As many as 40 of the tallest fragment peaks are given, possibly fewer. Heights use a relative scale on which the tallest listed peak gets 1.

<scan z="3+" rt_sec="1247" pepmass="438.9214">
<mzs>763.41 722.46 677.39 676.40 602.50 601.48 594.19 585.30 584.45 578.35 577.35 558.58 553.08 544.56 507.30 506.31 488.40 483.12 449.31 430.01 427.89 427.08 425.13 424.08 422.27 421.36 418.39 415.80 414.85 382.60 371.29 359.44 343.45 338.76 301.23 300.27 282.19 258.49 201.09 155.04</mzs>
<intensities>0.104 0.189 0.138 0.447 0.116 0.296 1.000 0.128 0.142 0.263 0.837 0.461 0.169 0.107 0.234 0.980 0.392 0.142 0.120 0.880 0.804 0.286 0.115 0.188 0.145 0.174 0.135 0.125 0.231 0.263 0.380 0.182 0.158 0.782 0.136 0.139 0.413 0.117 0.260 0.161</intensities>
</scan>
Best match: KATADNLIK(cam)QR
P(correct): 0.70
Other possibilities: n/a
Measured neutral mass: 1313.742 Da
Labelled peaks:
y3+ 488.40
y9++ 558.58
y10++ 594.19
y4+ 601.48
y4+ isotope 602.50

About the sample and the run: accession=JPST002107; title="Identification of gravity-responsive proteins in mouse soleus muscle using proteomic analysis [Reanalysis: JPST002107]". The sample was obtained from Mus musculus. Digestion enzyme: trypsin. Fragmentation was carried out by CID, with LTQ Orbitrap Elite as the instrument. Fragments were measured at unit resolution, so match them within 0.5 m/z.